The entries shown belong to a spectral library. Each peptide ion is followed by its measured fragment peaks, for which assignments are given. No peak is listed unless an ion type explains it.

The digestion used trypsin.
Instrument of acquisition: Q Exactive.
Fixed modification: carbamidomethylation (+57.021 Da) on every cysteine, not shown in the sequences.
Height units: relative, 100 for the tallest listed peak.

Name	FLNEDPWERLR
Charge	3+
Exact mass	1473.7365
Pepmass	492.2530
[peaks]
102.055: 2 "E immonium"
112.087: 2 "R-NH3 immonium"
120.081: 72 "F immonium"
175.119: 7 "y(1)+"
216.097: 3 "int. NE-CO"
222.655: 2 "y(3)++"
226.083: 1 "int. NE-H2O"
233.166: 15 "a(2)+"
244.093: 3 "int. NE"
256.145: 2 "int. PW-CO"
261.161: 1 "b(2)+"
284.140: 2 "int. PW"
288.204: 2 "y(2)+"
359.120: 1 "int. NED"
380.217: 1 "y(5)++"
427.279: 2 "y(3)-NH3+"
444.306: 2 "y(3)+"
556.323: 4 "y(4)-NH3+"
569.287: 2 "int. PWER"
682.371: 1 "int. PWERL"
742.401: 6 "y(5)-NH3+"
759.424: 2 "y(5)+"
839.456: 18 "y(6)-NH3+"
856.479: 100 "y(6)+"
954.480: 2 "y(7)-NH3+"
971.507: 3 "y(7)+"
1197.572: 3 "y(9)-NH3+"
1214.595: 13 "y(9)+"
1327.683: 5 "y(10)+"
END
Confidence in the match: 0.99

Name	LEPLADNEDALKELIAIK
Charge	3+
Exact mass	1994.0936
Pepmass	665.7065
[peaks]
102.055: 32 "E immonium"
129.102: 92 "y(1)-H2O+"
130.087: 46 "y(1)-NH3+"
147.113: 79 "y(1)+"
215.139: 100 "a(2)+"
242.187: 5 "y(2)-H2O+"
243.134: 43 "b(2)+"
260.196: 26 "y(2)+"
301.113: 5 "int. ADN"
331.234: 28 "y(3)+"
430.153: 8 "int. ADNE"
444.317: 7 "y(4)+"
557.400: 6 "y(5)+"
678.888: 10 "y(12)++"
686.446: 17 "y(6)+"
1542.829: 33 "y(14)+"
END
Confidence in the match: 0.99